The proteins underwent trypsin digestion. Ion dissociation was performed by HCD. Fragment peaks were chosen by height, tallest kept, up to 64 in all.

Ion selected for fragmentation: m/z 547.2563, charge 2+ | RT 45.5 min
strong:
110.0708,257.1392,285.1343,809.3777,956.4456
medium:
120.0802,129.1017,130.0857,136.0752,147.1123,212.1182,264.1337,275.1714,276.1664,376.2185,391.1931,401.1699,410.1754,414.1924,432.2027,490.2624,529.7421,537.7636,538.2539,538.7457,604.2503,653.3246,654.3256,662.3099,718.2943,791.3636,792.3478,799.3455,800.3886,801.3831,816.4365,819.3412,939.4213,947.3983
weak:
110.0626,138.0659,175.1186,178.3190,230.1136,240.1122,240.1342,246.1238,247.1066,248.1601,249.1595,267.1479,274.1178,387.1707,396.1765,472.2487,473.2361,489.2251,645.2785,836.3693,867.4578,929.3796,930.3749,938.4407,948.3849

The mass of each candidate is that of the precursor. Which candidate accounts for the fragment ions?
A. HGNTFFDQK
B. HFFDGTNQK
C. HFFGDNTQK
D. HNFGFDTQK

C = HFFGDNTQK.

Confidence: 99%
Matched peaks:
Imm-H 110.0708
Imm-F 120.0802
y1-H2O 129.1017
y1-NH3 130.0857
y1 147.1123
internal TQ 230.1136
a2 257.1392
y2 275.1714
b2 285.1343
y3 376.2185
b7-H2O++ 401.1699
b7++ 410.1754
b3-H2O 414.1924
b3 432.2027
y4-H2O 472.2487
y4-NH3 473.2361
b4 489.2251
y4 490.2624
prec-H2O++ 538.2539
prec-NH3++ 538.7457
b5 604.2503
y6-NH3 645.2785
y6 662.3099
b6 718.2943
y7-H2O 791.3636
y7-NH3 792.3478
y7 809.3777
b7 819.3412
b8-NH3 930.3749
y8-H2O 938.4407
y8-NH3 939.4213
b8 947.3983
y8 956.4456